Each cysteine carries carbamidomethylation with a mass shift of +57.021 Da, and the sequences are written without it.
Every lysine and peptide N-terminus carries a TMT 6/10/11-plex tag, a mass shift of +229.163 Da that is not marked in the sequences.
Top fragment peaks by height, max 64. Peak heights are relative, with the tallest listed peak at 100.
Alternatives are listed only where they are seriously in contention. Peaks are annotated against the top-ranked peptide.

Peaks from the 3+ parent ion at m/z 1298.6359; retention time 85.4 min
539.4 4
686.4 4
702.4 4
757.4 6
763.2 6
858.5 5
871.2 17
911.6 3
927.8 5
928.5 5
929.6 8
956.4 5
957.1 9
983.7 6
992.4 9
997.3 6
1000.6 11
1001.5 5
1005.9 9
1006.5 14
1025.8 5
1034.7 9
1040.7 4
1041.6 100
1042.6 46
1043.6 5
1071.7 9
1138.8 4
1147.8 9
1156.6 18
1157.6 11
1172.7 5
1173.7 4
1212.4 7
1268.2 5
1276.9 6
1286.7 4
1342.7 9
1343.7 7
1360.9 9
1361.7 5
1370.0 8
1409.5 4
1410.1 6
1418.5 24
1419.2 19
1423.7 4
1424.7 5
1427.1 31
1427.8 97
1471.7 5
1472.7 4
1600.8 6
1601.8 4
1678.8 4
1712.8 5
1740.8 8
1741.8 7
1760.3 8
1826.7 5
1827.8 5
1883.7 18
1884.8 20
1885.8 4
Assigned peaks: 539.4 (y2); 686.4 (b4); 702.4 (y3); 757.4 (b5); 858.5 (b6); 871.2 (b15^2); 911.6 (b7-H2O); 929.6 (b7); 956.4 (b17^2); 992.4 (y15^2); 1000.6 (b8); 1001.5 (b8 isotope); 1005.9 (b18^2); 1034.7 (b19^2); 1041.6 (y6); 1042.6 (y6 isotope); 1071.7 (b9); 1147.8 (b21^2); 1156.6 (y7); 1157.6 (y7 isotope); 1172.7 (b10); 1173.7 (b10 isotope); 1212.4 (b22^2); 1276.9 (b23^2); 1286.7 (b11); 1342.7 (y9); 1343.7 (y9 isotope); 1360.9 (b25-H2O^2); 1418.5 (b26-H2O^2 or b26-NH3^2); 1423.7 (b12); 1427.1 (b26^2); 1471.7 (y10); 1472.7 (y10 isotope); 1600.8 (y11); 1601.8 (y11 isotope); 1740.8 (b15); 1741.8 (b15 isotope); 1883.7 (y14); 1884.8 (y14 isotope)
Peptide: QLSQATAAATNHTTDNGVGPEEESVDPNQYYK
Conf.: near certain, 99%
Alternative assignments: none
Modified residues: only the fixed ones; Monoisotopic mass: 3892.8757 Da; Mass error: +2.6 ppm; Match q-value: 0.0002; Species: Homo sapiens; Precursor neutral mass: 3892.886 Da

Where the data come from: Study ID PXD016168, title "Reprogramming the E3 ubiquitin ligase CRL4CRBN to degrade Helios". The sample was taken from Homo sapiens. The sample: run type: fraction series; strain: Jurkat; material: cells; health: T-cell acute lymphoblastic leukemia cell line; time: 4 hours; tmt channels: vehicle (DMSO) x3, ALV1 1 µM, ALV2 1 µM; fraction: 1. Protein cleavage by trypsin. Instrument = Orbitrap Fusion Lumos; fragmentation = CID. Fragments were measured at unit resolution, so match them within 0.5 m/z.